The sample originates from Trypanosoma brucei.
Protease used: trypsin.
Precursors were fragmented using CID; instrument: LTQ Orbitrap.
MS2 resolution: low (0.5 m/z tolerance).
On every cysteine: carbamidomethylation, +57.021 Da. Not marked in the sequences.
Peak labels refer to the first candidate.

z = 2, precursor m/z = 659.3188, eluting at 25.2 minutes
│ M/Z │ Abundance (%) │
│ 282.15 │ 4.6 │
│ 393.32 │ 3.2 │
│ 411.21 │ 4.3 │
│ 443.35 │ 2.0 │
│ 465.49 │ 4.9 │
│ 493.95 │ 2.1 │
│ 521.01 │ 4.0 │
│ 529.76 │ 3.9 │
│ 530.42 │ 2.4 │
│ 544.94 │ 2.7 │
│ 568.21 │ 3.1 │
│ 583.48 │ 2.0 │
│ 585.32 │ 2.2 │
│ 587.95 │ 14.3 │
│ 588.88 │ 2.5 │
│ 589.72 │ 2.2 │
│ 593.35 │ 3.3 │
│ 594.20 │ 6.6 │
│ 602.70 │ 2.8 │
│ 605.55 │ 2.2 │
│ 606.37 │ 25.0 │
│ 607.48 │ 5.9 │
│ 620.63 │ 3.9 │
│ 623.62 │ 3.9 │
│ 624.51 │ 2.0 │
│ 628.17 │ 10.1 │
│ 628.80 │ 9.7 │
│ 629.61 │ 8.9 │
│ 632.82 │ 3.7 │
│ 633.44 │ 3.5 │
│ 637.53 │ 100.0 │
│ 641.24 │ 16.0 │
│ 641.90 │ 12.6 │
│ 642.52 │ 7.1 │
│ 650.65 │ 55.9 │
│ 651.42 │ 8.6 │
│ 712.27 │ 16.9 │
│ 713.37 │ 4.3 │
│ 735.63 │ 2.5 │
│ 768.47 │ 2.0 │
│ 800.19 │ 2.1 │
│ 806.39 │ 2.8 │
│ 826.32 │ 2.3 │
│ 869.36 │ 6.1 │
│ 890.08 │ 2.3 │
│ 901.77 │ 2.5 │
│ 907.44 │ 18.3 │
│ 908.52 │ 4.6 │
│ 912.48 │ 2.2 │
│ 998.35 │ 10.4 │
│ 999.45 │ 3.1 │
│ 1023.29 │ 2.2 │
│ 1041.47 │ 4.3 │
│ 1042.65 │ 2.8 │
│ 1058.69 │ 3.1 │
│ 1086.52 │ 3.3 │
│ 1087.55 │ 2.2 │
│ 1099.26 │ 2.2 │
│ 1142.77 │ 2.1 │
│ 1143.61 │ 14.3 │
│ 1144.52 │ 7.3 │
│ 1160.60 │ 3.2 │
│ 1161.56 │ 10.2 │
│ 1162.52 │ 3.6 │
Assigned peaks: {"y5": 606.37, "y7 +AE": 806.39, "y8 +T": 907.44, "y9^2 +E(na)": 529.76, "b3 +MKE(na)": 411.21, "b6 +TAE": 712.27, "b7 +N": 826.32, "b9 +FL": 1086.52, "b10 +G": 1143.61, "y9-NH3": 1041.47, "b3-H2O": 393.32, "precursor-H2O^2": 650.65, "y5 13C": 607.48, "b6 13C": 713.37, "y8 13C": 908.52, "y9-NH3 13C": 1042.65, "b9 13C": 1087.55, "b10 13C": 1144.52}
Peptide: MKETAENFLGR plus a sodium ion in place of a proton (+21.982 Da), site not determined - probable
Protein match: Heat shock 70 kDa protein, mitochondrial, putative (Tb06.4F7.750, Q585X3); Position in protein: 148-158